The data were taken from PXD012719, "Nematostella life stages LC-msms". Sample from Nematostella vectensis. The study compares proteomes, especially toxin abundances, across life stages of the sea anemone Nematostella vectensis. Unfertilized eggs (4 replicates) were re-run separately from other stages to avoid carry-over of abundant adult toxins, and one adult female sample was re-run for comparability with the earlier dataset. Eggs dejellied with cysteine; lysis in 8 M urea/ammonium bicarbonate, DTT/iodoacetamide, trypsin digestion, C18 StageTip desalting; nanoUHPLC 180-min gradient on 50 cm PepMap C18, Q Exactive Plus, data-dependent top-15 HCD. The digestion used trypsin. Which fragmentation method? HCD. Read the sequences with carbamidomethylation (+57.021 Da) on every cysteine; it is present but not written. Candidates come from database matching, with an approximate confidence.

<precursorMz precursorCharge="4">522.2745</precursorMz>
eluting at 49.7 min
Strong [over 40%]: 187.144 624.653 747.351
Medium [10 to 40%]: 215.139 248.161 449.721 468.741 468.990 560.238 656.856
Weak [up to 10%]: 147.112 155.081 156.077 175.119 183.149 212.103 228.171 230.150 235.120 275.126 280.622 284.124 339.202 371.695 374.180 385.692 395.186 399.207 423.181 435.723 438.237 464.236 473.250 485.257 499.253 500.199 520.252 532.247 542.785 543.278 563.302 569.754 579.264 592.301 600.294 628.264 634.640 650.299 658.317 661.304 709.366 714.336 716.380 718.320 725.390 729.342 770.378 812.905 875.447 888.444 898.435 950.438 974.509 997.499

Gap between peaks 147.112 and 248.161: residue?
Gap: 101.049 | Match: threonine (T) | Residue mass: 101.048

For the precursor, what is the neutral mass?
Using (m/z − 1.00728) × 4, the mass is 2085.069 Da.

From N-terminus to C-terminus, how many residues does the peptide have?
Its length is 19 residues.

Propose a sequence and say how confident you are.
1) TLPGMHHPIQVKPADSETK | very strong, 99%

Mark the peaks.
147.112 (y1) | 155.081 (internal PG) | 187.144 (a2) | 215.139 (b2) | 228.171 (internal VK) | 230.150 (y2-H2O) | 235.120 (internal HP) | 248.161 (y2) | 275.126 (internal HH) | 284.124 (internal PAD) | 339.202 (internal PIQ) | 374.180 (y7²⁺) | 399.207 (internal LPGM) | 423.181 (internal PGMH) | 438.237 (y12³⁺) | 464.236 (y4) | 468.741 (y17⁴⁺) | 468.990 (y17⁴⁺ 13C) | 500.199 (internal PADSE) | 542.785 (y10-H2O²⁺) | 543.278 (y10-NH3²⁺) | 560.238 (internal PGMHH) | 579.264 (y5) | 592.301 (y16³⁺) | 624.653 (y17³⁺) | 650.299 (y6) | 656.856 (y12²⁺) | 716.380 (y13-H2O²⁺) | 725.390 (y13²⁺) | 729.342 (y7-H2O) | 747.351 (y7) | 875.447 (y8) | 974.509 (y9)